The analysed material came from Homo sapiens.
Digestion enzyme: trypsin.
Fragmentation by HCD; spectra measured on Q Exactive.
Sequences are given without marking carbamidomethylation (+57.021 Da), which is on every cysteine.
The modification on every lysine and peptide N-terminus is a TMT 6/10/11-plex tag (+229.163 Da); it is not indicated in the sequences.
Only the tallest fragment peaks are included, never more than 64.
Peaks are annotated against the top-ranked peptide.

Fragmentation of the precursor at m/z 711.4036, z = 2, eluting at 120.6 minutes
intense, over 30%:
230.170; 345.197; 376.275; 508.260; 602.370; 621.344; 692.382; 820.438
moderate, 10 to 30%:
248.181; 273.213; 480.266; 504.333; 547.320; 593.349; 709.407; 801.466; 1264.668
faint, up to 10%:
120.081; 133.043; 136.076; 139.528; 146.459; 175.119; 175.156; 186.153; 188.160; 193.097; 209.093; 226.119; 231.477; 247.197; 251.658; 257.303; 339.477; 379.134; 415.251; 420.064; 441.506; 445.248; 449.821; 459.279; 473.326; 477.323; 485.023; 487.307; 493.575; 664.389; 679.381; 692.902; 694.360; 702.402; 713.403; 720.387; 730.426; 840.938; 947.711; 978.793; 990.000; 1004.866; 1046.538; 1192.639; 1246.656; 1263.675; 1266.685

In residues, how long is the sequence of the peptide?
8 residues.

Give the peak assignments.
376.275 is y1 +K; 602.370 is y3 +PE; 730.426 is y4 +Q; 801.466 is y5 +A; 345.197 is b1 +D; 508.260 is b2 +Y; 621.344 is b3 +L; 692.382 is b4 +A; 820.438 is b5 +Q; 1046.538 is b7 +PE; 487.307 is y2-H2O; 713.403 is y4-NH3; 480.266 is a2; 593.349 is a3; 664.389 is a4; 702.402 is p-H2O++; 226.119 is int(QP); 136.076 is Y immonium; 230.170 is cleaved tag

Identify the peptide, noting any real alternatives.
DYLAQPEK
Match confidence: very strong, 99%

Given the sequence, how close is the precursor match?
The m/z should be 711.4057 in theory, so the error is -2.9 ppm.

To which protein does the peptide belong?
NAD-capped RNA hydrolase NUDT12 (NUDT12, Q9BQG2), residues 186 to 193.